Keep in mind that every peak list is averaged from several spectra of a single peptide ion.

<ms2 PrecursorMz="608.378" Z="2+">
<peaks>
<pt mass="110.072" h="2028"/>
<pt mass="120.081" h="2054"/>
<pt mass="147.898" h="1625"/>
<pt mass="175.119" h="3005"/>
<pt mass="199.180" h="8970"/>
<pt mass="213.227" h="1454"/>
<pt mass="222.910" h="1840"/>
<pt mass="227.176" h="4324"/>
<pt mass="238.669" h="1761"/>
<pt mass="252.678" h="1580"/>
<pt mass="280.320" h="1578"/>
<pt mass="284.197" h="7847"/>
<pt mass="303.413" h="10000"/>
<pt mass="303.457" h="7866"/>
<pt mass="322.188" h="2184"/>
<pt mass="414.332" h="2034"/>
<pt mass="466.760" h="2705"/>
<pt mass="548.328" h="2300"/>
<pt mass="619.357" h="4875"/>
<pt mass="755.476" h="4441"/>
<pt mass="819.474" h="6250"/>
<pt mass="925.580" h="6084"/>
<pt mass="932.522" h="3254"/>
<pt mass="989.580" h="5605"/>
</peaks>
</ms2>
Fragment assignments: y1 at 175.119, a2 at 199.180, b2 at 227.176, b3 at 284.197, y4 at 548.328, y5 at 619.357, y7-CH4SO at 755.476, y7 at 819.474, y9-CH4SO at 925.580, y9 at 989.580
Candidates, best first:
  LLGLSLALIM[Oxidation]R 99%
Modified residues: oxidation on M10
Matched intensity: 56%
Cleavages seen: 6 of 10
From protein: UPF0053 inner membrane protein YoaE (yoaE, P0AEC0)

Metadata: The sample was taken from Escherichia coli. Fragmentation was done with HCD.